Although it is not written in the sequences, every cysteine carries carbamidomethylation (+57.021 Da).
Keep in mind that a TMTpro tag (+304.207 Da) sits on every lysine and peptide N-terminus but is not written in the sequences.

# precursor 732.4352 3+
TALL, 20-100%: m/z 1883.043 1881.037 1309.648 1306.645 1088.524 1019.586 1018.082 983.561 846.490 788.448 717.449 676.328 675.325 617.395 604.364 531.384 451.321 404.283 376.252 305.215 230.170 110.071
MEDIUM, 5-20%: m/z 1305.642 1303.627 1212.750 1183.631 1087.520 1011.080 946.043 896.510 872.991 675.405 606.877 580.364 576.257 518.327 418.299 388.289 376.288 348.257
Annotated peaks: b1 (404.283), b5 (846.490), whole tag (305.215), b3 (604.364), y1 (451.321), H immonium (110.071), b4 (717.449), y10^2 (896.510), a1 (376.288), y6^2 (675.405), y2 (580.364), y5 (1212.750), y5^2 (606.877), b10^2 (872.991), b8 (1183.631)
Candidates, best first:
1) VAEIEHAEKEK [0.99]
Explained intensity: 30%
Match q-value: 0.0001
Species: Mus musculus
Observed mass: 2194.284 Da

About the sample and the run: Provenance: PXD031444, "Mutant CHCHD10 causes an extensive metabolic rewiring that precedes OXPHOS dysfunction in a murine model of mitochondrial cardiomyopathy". Biological source: Mus musculus. Sample conditions: material: heart. Peptides were produced with trypsin as the protease. Fragment spectra were generated by HCD and measured on Orbitrap Fusion Lumos.